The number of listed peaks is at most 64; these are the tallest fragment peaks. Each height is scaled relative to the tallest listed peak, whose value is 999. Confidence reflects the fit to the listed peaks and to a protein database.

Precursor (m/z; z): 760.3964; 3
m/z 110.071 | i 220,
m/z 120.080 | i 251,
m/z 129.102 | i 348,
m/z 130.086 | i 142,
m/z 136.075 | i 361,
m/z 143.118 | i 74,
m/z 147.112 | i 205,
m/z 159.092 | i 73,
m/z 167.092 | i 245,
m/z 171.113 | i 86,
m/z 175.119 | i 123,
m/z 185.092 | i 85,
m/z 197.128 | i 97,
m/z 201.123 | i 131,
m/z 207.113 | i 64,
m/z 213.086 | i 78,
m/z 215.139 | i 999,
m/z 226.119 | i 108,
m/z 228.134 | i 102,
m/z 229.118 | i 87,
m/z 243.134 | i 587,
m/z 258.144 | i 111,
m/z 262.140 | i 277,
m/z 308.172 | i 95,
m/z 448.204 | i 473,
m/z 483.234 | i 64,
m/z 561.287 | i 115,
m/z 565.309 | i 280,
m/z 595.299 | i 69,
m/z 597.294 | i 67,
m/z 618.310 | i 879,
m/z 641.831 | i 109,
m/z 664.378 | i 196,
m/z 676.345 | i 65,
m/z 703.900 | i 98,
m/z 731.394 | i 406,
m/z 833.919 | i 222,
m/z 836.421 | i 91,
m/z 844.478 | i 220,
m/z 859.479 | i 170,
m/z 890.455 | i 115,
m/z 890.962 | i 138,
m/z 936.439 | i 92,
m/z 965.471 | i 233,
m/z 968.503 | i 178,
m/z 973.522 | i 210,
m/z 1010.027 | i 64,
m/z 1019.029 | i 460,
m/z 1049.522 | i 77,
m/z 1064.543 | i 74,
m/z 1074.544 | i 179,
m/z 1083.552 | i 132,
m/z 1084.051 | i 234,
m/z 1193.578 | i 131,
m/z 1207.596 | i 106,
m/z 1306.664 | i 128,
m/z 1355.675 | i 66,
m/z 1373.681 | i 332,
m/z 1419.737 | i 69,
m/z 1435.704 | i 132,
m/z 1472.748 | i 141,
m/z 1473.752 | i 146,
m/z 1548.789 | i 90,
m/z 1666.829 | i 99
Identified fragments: 110.07: imm(H) | 129.10: y1-H2O | 130.09: y1-NH3 | 143.12: internal LG-CO | 147.11: y1 | 171.11: internal LG | 201.12: internal EV-CO | 215.14: a2 | 228.13: internal GLG | 229.12: internal EV | 243.13: b2 | 258.14: internal TGV | 262.14: y2 | 308.17: internal IH(+57.02) | 448.20: y4 | 561.29: y5 | 595.30: b11-H2O++ | 618.31: y6 | 731.39: y7 | 833.92: y15++ | 844.48: y8 | 890.46: y16++ | 890.96: y16++ 13C | 968.50: y18++ | 973.52: y9 | 1010.03: y19-H2O++ | 1019.03: y19++ | 1074.54: y20-H2O++ | 1083.55: y20++ | 1084.05: y20++ 13C | 1207.60: b11 | 1306.66: b12 | 1355.68: y13-H2O | 1373.68: y13 | 1435.70: b13 | 1472.75: y14 | 1473.75: y14 13C | 1548.79: b14 | 1666.83: y15
Peptide call: IETGVIH(+57.02)VGDEVELLGLGEDK
Confidence: very likely, 90%
Modified residues: carbamidomethylation on H7; Molecular formula: C99H163N25O36; Precursor error: -0.8 ppm; Cleavages seen: 16 of 20; Measured neutral mass: 2278.167 Da; Stretches of unproven order: G4-V5, G9-E11, G18-E19

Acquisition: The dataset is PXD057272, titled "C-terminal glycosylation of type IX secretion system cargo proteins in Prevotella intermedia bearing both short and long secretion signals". The sample derives from Prevotella intermedia ATCC 25611 = DSM 20706. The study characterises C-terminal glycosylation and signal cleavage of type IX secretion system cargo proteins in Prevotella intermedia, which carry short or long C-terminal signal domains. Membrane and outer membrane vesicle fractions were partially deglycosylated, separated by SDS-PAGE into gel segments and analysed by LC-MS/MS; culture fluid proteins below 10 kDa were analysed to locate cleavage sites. Experimental condition: strain: ATCC 25611; medium: brain-heart infusion and tryptic soy broth with hemin, vitamin K and cysteine; time: 24 h growth. Proteolysis: trypsin. The data come from Orbitrap Fusion Lumos.